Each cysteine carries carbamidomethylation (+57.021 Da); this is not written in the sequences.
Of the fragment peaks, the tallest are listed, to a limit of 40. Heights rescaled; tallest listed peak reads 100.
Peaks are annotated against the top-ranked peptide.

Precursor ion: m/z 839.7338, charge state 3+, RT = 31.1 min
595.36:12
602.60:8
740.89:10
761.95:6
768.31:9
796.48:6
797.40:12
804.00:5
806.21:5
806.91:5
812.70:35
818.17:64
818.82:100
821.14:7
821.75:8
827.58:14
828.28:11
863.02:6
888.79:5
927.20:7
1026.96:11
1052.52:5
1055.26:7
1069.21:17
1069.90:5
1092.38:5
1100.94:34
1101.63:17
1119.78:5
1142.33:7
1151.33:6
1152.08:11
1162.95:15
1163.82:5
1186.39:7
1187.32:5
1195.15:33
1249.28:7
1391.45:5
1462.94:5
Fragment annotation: 740.89: y(6), 768.31: y(22)³⁺, 828.28: y(7), 888.79: b(18)²⁺, 927.20: y(8), 1026.96: b(20)²⁺, 1052.52: y(20)²⁺, 1055.26: y(9), 1100.94: y(21)²⁺, 1142.33: y(22)-H2O²⁺, 1151.33: y(22)²⁺, 1195.15: y(23)²⁺, 1249.28: b(12), 1391.45: b(14)
Best hit: KSTPYAAQMAAEAAAKVSM(+15.99)ENGM(+15.99)K
Confidence: 70%
Could also be: KSTPYAAQM(+15.99)AAEAAAKVSMENGM(+15.99)K [20%]; KSTPYAAQM(+15.99)AAEAAAKVSM(+15.99)ENGMK [10%]
The fragments leave the site open.
Protein match: Small ribosomal subunit protein uS11 (rpsK, A0A2T5IP70)
Location: 56-79
Taxon: Trichococcus patagoniensis

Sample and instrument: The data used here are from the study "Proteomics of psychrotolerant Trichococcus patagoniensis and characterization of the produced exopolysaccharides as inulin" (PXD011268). Material from Trichococcus patagoniensis was analysed. Sample details: strain: DSM 18806T; material: cells; treatment: growth at 30 °C; extract: French press lysate, in-gel tryptic digest; fraction: gel slice d. Digestion of the proteins employed trypsin. The measurements used LTQ Orbitrap as the mass spectrometer and CID for fragmentation. Fragment masses are of low resolution, good to about 0.5 m/z.